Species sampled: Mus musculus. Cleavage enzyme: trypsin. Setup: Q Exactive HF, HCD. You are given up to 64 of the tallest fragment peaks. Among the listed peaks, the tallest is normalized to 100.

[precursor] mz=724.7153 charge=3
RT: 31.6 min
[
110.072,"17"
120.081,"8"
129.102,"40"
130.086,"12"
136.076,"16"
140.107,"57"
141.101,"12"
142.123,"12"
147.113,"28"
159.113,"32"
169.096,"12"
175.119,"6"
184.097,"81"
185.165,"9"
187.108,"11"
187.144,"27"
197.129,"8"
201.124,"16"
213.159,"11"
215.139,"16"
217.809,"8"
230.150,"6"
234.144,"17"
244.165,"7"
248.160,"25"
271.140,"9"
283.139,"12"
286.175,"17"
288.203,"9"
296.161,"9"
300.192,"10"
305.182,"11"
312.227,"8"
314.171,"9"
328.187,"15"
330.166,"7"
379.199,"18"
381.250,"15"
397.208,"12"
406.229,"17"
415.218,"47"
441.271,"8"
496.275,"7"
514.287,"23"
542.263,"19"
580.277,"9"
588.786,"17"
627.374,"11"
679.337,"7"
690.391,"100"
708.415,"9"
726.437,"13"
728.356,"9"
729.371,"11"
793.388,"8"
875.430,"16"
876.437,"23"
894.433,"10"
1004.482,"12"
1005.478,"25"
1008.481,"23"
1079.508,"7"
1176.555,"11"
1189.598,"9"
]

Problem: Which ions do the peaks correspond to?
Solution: 129.102 y1-H2O; 130.086 y1-NH3; 147.113 y1; 159.113 a2; 169.096 b2-H2O; 185.165 VI-CO internal; 187.108 b2; 187.144 LT-CO internal; 197.129 LT-H2O internal; 213.159 VI internal; 215.139 LT internal; 234.144 y2; 271.140 VGN internal; 283.139 NPA internal; 286.175 LTA internal; 300.192 VK(+100.02)-CO internal; 305.182 y3; 312.227 VIV internal; 328.187 VK(+100.02) internal; 397.208 b3-H2O; 406.229 y4; 415.218 b3; 441.271 K(+100.02)VI internal; 496.275 b4-H2O; 514.287 b4; 580.277 y11-NH3++; 588.786 y11++; 627.374 b5; 679.337 y6; 726.437 b6; 793.388 y7; 876.437 y8-H2O; 894.433 y8; 1008.481 y9; 1079.508 y10; 1176.555 y11

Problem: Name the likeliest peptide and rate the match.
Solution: SVK(+100.02)VIVVGNPANTNC(+57.02)LTASK
Probability correct: 99%
Competing matches: -

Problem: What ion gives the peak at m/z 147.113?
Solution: The m/z 147.113 peak is y1, meaning the last residue (K), charge 1+.

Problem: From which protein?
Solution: Malate dehydrogenase, cytoplasmic (Mdh1, P14152), residues 123 to 142.

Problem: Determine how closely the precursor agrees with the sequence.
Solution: Against the calculated m/z of 724.7158, the error is -0.7 ppm.

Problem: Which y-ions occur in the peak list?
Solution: y1, y2, y3, y4, y6, y7, y8, y9, y10 and y11.